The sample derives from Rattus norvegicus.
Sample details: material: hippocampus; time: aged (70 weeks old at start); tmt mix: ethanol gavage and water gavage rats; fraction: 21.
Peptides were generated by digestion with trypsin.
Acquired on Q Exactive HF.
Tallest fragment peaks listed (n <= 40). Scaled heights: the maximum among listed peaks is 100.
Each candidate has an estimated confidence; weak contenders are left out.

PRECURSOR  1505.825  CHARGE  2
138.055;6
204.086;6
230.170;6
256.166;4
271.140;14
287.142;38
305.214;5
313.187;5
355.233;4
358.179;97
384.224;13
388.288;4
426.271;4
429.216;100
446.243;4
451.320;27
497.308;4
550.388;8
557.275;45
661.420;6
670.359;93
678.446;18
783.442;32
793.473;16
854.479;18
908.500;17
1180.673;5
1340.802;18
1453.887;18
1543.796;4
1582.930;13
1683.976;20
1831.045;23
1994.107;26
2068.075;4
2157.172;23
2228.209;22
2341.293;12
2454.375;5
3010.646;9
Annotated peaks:
mz,ion
451.32,y1 +K(tmtpro)
550.39,y2 +V
678.45,y3 +Q
793.47,y4 +D
908.50,y5 +D
1340.80,y6 +K(tmtpro)
1453.89,y7 +L
1582.93,y8 +E
1683.98,y9 +T
1831.05,y10 +F
1994.11,y11 +Y
2157.17,y12 +Y
2228.21,y13 +A
2341.29,y14 +L
2454.38,y15 +L
287.14,b2 +(ac)-MI
358.18,b3 +A
429.22,b4 +A
557.28,b5 +Q
670.36,b6 +L
783.44,b7 +L
854.48,b8 +A
661.42,y3-NH3
3010.65,precursor
256.17,int(IAA)
271.14,int(AAQ)
313.19,int(AQL)
355.23,int(QLL)
384.22,int(IAAQ)
426.27,int(AQLL)
305.21,intact tag
Best hit: (ac)-MIAAQLLAYYFTELK(tmtpro)DDQVK(tmtpro)
ID confidence: 99%
Modified residues: acetylation on the N-terminus, a TMTpro tag on K15 and a TMTpro tag on K20
Calculated mass: 3009.6382 Da
Cleavages seen: 18 of 19
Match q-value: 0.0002
Protein's organism: Rattus norvegicus
Order not fixed by the main ion series: M1-I2